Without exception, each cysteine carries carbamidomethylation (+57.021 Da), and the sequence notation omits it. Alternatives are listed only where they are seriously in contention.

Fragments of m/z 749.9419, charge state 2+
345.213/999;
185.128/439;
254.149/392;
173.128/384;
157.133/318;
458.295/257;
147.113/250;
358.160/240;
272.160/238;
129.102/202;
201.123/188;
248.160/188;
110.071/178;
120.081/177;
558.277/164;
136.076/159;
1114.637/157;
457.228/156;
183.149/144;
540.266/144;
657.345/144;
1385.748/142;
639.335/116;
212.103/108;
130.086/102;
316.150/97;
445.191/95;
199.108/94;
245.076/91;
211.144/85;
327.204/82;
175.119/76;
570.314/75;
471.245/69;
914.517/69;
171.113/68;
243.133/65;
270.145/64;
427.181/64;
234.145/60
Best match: LASISLDELVIPTK
Conf.: 99%
Also possible: none close
Formula: C68H119N15O22; Error: +2.6 ppm; Bond coverage: 8 of 13; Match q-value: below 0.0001
Fragment ions:
| m/z | ion |
|---|---|
| 345.213 | y3 |
| 185.128 | b2 |
| 254.149 | b3-H2O |
| 173.128 | internal SI-CO |
| 157.133 | a2 |
| 458.295 | y4 |
| 147.113 | y1 |
| 358.160 | internal LDE |
| 272.160 | b3 |
| 129.102 | y1-H2O |
| 201.123 | internal SI |
| 248.160 | y2 |
| 1114.637 | y10 |
| 457.228 | internal DELV |
| 183.149 | internal IP-CO |
| 130.086 | y1-NH3 |
| 316.150 | internal SLD |
| 445.191 | internal SLDE |
| 199.108 | internal PT |
| 245.076 | internal DE |
| 211.144 | internal IP |
| 327.204 | y3-H2O |
| 471.245 | internal LDEL |
| 914.517 | y8 |
| 171.113 | internal PT-CO |
| 243.133 | internal EL |

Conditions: The sample analysed here came from Schistosoma mansoni. Sample conditions: material: male head; time: adult, 45 days after mouse infection; sex: male. Peptides were produced with trypsin as the protease.